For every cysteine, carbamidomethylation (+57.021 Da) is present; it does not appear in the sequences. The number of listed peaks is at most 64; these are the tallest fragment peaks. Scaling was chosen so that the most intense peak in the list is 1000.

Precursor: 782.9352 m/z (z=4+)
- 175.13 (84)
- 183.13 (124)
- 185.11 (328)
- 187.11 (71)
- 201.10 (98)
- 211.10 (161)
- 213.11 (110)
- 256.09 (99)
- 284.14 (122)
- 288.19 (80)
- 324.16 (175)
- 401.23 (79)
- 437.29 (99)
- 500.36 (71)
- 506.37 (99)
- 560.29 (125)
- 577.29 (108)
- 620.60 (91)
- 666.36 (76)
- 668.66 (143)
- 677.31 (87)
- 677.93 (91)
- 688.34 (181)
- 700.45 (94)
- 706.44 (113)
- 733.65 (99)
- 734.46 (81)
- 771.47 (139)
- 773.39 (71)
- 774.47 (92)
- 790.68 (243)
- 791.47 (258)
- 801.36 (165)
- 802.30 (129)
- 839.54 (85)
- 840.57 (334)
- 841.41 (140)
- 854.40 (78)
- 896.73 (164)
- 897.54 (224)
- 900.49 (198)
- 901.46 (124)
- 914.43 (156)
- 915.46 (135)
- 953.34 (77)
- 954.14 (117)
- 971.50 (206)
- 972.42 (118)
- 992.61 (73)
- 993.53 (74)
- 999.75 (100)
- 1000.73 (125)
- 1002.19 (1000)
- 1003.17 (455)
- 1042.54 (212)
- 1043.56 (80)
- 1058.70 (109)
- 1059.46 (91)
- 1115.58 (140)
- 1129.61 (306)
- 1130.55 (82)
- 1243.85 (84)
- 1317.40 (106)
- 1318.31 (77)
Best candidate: VLPWFEQLLPLIVNLICPHR[Label:13C(6)15N(4)]PWPDR[Label:13C(6)15N(4)]
Est. probability: 0.99
PTMs: a heavy SILAC label on R20 and a heavy SILAC label on R25 | Monoisotopic mass: 3127.7061 Da | Matched intensity: 30% | Bonds covered: 10 of 24 | Protein match: Importin-5 (IPO5, O00410) | Protein positions: 857-881 | Residues whose order the peaks leave open: V1-L2, P3-W4, E6-Q7, V13-L15, I16-D24
Peaks accounted for:
- 175.13 (84) ?
- 183.13 (124) ?
- 185.11 (328) y1
- 187.11 (71) ?
- 201.10 (98) ?
- 211.10 (161) ?
- 213.11 (110) b2
- 256.09 (99) ?
- 284.14 (122) ?
- 288.19 (80) ?
- 324.16 (175) ?
- 401.23 (79) ?
- 437.29 (99) ?
- 500.36 (71) ?
- 506.37 (99) ?
- 560.29 (125) ?
- 577.29 (108) ?
- 620.60 (91) ?
- 666.36 (76) ?
- 668.66 (143) ?
- 677.31 (87) y10++
- 677.93 (91) ?
- 688.34 (181) ?
- 700.45 (94) ?
- 706.44 (113) y17+++
- 733.65 (99) ?
- 734.46 (81) ?
- 771.47 (139) ?
- 773.39 (71) ?
- 774.47 (92) ?
- 790.68 (243) ?
- 791.47 (258) ?
- 801.36 (165) ?
- 802.30 (129) ?
- 839.54 (85) ?
- 840.57 (334) y13++
- 841.41 (140) ?
- 854.40 (78) ?
- 896.73 (164) ?
- 897.54 (224) ?
- 900.49 (198) b7
- 901.46 (124) b7 M+1
- 914.43 (156) ?
- 915.46 (135) ?
- 953.34 (77) y15++
- 954.14 (117) ?
- 971.50 (206) ?
- 972.42 (118) ?
- 992.61 (73) ?
- 993.53 (74) ?
- 999.75 (100) ?
- 1000.73 (125) ?
- 1002.19 (1000) y16++
- 1003.17 (455) ?
- 1042.54 (212) ?
- 1043.56 (80) ?
- 1058.70 (109) y17++
- 1059.46 (91) ?
- 1115.58 (140) y18++
- 1129.61 (306) ?
- 1130.55 (82) ?
- 1243.85 (84) y20++
- 1317.40 (106) y21++
- 1318.31 (77) ?

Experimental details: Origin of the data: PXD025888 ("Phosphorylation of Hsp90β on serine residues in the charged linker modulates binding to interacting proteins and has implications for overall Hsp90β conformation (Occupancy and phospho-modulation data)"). The sample was taken from Homo sapiens. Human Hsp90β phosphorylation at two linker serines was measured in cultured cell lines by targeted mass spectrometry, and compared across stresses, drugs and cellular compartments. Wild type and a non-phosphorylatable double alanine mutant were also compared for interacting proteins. Instrument of acquisition: Orbitrap Fusion. MS2 resolution: low (0.5 m/z tolerance).